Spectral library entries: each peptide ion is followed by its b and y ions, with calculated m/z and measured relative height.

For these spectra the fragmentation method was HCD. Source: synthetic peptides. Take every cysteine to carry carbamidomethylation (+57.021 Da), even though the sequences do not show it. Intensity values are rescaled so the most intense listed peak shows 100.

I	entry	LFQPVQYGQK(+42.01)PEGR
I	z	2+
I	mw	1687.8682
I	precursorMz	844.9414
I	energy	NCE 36
> 175.119:4 [y1]
> 232.140:19 [y2]
> 261.160:16 [b2]
> 389.218:8 [b3]
> 458.236:43 [y4]
> 486.271:1 [b4]
> 628.341:14 [y5]
> 650.836:1 [y11++]
> 756.400:5 [y6]
> 813.421:46 [y7]
> 976.485:45 [y8]
> 1104.543:33 [y9]
> 1203.612:16 [y10]
> 1300.664:100 [y11]
> 1428.723:2 [y12]

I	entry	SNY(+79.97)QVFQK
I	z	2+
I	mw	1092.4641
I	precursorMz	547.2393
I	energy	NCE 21
> 147.113:42 [y1]
> 202.082:55 [b2]
> 275.171:31 [y2]
> 422.240:81 [y3]
> 445.112:31 [b3]
> 503.723:36 [y7++]
> 521.308:29 [y4]
> 573.170:26 [b4]
> 649.367:31 [y5]
> 672.239:40 [b5]
> 819.307:15 [b6]
> 892.396:100 [y6]
> 947.366:21 [b7]

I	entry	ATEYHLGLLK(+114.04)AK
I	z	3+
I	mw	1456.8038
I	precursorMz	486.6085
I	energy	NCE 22
> 147.113:1 [y1]
> 173.092:18 [b2]
> 218.150:3 [y2]
> 287.190:3 [y4++]
> 428.784:1 [y7++]
> 443.227:2 [b8++]
> 460.288:9 [y3]
> 497.314:7 [y8++]
> 499.769:1 [b9++]
> 573.372:8 [y4]
> 578.846:21 [y9++]
> 602.257:1 [b5]
> 620.838:1 [b10++]
> 643.367:100 [y10++]
> 686.456:2 [y5]
> 693.891:50 [y11++]
> 743.477:7 [y6]
> 772.362:2 [b7]
> 856.561:4 [y7]
> 885.446:4 [b8]

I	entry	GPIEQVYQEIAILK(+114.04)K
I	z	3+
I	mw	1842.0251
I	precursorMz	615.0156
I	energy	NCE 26
> 147.113:3 [y1]
> 155.081:6 [b2]
> 268.166:5 [b3]
> 308.213:5 [y4++]
> 343.732:6 [y5++]
> 389.251:14 [y2]
> 397.208:8 [b4]
> 400.274:8 [y6++]
> 464.795:1 [y7++]
> 502.335:39 [y3]
> 525.267:7 [b5]
> 528.824:3 [y8++]
> 610.356:6 [y9++]
> 615.419:38 [y4]
> 624.335:28 [b6]
> 659.890:2 [y10++]
> 686.456:100 [y5]
> 723.919:6 [y11++]
> 787.398:15 [b7]
> 788.441:15 [y12++]
> 799.540:19 [y6]
> 844.983:8 [y13++]
> 915.457:14 [b8]
> 928.583:16 [y7]
> 1044.500:56 [b9]
> 1056.641:3 [y8]
> 1157.584:5 [b10]
> 1219.704:2 [y9]
> 1228.621:9 [b11]
> 1341.705:1 [b12]

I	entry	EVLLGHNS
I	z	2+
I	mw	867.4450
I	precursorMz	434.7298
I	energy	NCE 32
> 106.050:4 [y1]
> 220.093:14 [y2]
> 229.118:41 [b2]
> 342.202:8 [b3]
> 357.152:41 [y3]
> 414.173:100 [y4]
> 527.257:71 [y5]
> 640.341:56 [y6]

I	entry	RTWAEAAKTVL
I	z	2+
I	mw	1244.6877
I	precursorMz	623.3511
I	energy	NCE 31
> 231.170:13 [y2]
> 258.156:4 [b2]
> 358.180:4 [b6++]
> 457.746:6 [b8++]
> 460.313:7 [y4]
> 494.777:5 [y9++]
> 508.270:90 [b9++]
> 515.273:6 [b4]
> 531.350:3 [y5]
> 557.804:31 [b10++]
> 644.315:22 [b5]
> 715.352:29 [b6]
> 786.389:100 [b7]
> 914.484:92 [b8]
> 1015.532:9 [b9]

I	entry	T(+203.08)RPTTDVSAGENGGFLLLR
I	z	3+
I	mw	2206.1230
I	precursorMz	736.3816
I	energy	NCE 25
> 175.119:17 [y1]
> 288.203:20 [y2]
> 401.287:39 [y3]
> 445.266:11 [y8++]
> 514.371:39 [y4]
> 661.440:12 [y5]
> 718.461:19 [y6]
> 775.482:100 [y7]
> 889.525:95 [y8]
> 974.479:16 [b7]
> 1018.568:17 [y9]
> 1075.589:65 [y10]
> 1132.548:30 [b9]
> 1146.627:20 [y11]
> 1233.659:35 [y12]
> 1332.727:16 [y13]

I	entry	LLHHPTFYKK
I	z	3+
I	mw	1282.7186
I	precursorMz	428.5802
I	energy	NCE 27
> 147.113:26 [y1]
> 227.175:17 [b2]
> 251.150:31 [b4++]
> 275.208:10 [y2]
> 293.173:2 [y4++]
> 350.200:4 [b6++]
> 364.234:27 [b3]
> 392.224:42 [y6++]
> 423.735:1 [b7++]
> 438.271:10 [y3]
> 460.753:33 [y7++]
> 501.293:19 [b4]
> 505.266:2 [b8++]
> 529.283:100 [y8++]
> 569.314:4 [b9++]
> 585.340:19 [y4]
> 585.825:39 [y9++]
> 686.387:15 [y5]
> 783.440:70 [y6]
> 846.462:2 [b7]
> 920.499:24 [y7]
> 1009.525:4 [b8]

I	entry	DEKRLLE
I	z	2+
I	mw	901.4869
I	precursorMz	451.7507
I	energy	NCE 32
> 148.060:77 [y1]
> 245.077:17 [b2]
> 261.145:22 [y2]
> 265.140:5 [b4++]
> 321.682:12 [b5++]
> 329.716:32 [y5++]
> 378.224:18 [b6++]
> 394.237:58 [y6++]
> 529.273:28 [b4]
> 530.330:46 [y4]
> 642.357:23 [b5]
> 658.425:100 [y5]
> 755.441:19 [b6]
> 787.467:10 [y6]

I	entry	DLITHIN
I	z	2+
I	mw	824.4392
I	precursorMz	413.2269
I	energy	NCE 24
> 133.061:4 [y1]
> 229.118:51 [b2]
> 299.171:4 [y5++]
> 342.202:4 [b3]
> 355.713:4 [y6++]
> 383.204:11 [y3]
> 484.251:49 [y4]
> 580.309:28 [b5]
> 597.336:100 [y5]
> 693.393:3 [b6]

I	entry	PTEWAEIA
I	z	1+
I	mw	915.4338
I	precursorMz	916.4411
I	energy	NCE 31
> 199.108:26 [b2]
> 328.150:100 [b3]
> 514.230:63 [b4]
> 585.267:59 [b5]
> 714.309:81 [b6]
> 827.393:27 [b7]

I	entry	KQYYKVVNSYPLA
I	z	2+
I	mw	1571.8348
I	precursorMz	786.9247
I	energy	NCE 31
> 203.139:11 [y2]
> 257.161:3 [b2]
> 300.192:100 [y3]
> 420.224:5 [b3]
> 463.255:7 [y4]
> 555.801:2 [b9++]
> 583.287:8 [b4]
> 637.332:6 [b10++]
> 685.859:5 [b11++]
> 711.382:6 [b5]
> 810.451:6 [b6]
> 909.519:4 [b7]
> 990.562:2 [y9]
> 1023.562:4 [b8]
> 1110.594:6 [b9]
> 1273.658:34 [b10]
> 1316.688:2 [y11]